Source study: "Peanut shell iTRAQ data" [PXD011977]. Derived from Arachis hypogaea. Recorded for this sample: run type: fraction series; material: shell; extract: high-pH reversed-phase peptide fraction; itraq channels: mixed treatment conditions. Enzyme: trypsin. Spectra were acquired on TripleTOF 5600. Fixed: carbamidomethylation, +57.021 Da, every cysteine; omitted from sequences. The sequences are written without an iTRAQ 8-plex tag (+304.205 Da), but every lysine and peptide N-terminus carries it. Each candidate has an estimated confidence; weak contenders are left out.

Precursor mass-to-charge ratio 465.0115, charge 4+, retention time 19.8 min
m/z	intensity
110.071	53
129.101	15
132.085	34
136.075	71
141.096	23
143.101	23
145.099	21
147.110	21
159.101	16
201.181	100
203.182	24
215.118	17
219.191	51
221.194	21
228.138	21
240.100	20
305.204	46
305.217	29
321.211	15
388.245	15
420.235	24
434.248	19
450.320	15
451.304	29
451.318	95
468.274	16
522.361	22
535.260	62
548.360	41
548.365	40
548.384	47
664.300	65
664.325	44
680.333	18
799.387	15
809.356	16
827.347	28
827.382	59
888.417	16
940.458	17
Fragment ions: 136.08: imm Y; 420.24: b1; 451.32: y1; 535.26: b2; 548.37: y2; 664.30: b3; 809.36: b4-H2O; 827.38: b4; 940.46: b5
Candidate: DDEYLNAAIPK (confidence 99%)
Chemical formula: C69[13C]14H133N19[15N]2O26
Monoisotopic mass: 1856.0141 Da
Error: +1.5 ppm
Cleavages seen: 7 of 10
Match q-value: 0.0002
Measured neutral mass: 1856.017 Da